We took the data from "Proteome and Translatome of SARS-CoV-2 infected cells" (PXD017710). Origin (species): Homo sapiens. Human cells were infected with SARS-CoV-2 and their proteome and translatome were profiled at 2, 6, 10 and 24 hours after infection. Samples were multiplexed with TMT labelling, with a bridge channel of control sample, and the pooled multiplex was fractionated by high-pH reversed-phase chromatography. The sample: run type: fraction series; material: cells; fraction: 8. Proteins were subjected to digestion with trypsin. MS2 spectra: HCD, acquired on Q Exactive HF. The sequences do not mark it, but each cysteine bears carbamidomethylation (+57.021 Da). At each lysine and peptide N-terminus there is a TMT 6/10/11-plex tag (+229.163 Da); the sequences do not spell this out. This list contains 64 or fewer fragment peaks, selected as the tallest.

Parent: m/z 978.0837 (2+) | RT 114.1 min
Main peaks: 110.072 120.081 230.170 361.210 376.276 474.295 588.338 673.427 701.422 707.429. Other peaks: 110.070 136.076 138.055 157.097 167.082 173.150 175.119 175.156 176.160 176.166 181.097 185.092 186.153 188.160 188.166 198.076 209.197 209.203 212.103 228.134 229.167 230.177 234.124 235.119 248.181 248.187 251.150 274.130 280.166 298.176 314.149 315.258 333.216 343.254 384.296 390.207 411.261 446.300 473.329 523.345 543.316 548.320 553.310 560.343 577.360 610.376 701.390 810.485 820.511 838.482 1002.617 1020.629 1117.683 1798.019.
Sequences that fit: {"MLNIHPSLLPSFK": 0.99}
Modified residues: only the fixed ones; Theoretical neutral mass: 1954.1480 Da; Precursor error: +2.5 ppm; Backbone bonds with an ion: 11 of 12; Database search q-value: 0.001; Protein match: Trifunctional purine biosynthetic protein adenosine-3 (GART, P22102); Protein positions: 911-923; Taxon: Homo sapiens
Peak annotations: 588.338 b3+, 230.170 cleaved tag, 707.429 y4+, 110.072 imm H, 701.422 b4+, 361.210 b1+, 474.295 b2+, 673.427 a4+, 376.276 y1+, 120.081 imm F, 235.119 HP internal, 838.482 b5+, 1117.683 y8+, 298.176 PSL internal, 333.216 a1+, 810.485 a5+, 560.343 a3+, 523.345 y2+, 280.166 PSL-H2O internal, 820.511 y5+, 167.082 PS-H2O internal, 185.092 PS internal, 1020.629 y7+, 610.376 y3+, 446.300 a2+, 251.150 IH internal, 228.134 LN internal, 1002.617 y7-H2O+, 157.097 PS-CO internal, 411.261 PSLL internal